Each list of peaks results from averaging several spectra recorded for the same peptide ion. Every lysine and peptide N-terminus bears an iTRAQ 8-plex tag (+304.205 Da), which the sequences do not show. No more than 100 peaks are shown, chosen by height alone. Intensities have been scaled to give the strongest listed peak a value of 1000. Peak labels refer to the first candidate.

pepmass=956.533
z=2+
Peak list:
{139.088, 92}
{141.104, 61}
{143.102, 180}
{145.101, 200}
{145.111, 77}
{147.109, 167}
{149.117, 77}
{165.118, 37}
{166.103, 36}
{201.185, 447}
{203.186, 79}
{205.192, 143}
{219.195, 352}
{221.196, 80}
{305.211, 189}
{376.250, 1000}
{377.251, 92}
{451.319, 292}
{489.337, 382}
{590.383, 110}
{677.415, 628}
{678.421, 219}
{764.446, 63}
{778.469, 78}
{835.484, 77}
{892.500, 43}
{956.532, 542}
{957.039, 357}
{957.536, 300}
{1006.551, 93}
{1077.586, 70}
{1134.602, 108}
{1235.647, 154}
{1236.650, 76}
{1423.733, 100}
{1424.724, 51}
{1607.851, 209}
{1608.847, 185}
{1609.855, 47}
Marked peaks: 451.319 y1 | 778.469 y4 | 1077.586 y7 | 1423.733 y11 | 376.250 b1 | 489.337 b2 | 590.383 b3 | 677.415 b4 | 764.446 b5 | 835.484 b6 | 892.500 b7 | 1006.551 b8 | 1134.602 b9 | 1235.647 b10 | 956.532 p^2+ | 305.211 intact tag | 377.251 b1 isotope | 678.421 b4 isotope | 957.039 p^2+ isotope | 957.536 p^2+ 2nd isotope | 1236.650 b10 isotope | 1424.724 y11 isotope
Likeliest peptide: AITSSAGNQTPEK
Estimated probability: 99%
Competing matches: -
PTMs: only the fixed ones
Formula: C67[13C]14H138N22[15N]2O28
Explained intensity: 67%
Cleavages seen: 11 of 12
From protein: Pyrimidine-specific ribonucleoside hydrolase RihA (rihA, P41409)
Species: Escherichia coli

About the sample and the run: Organism(s): Escherichia coli. Fragmented using HCD.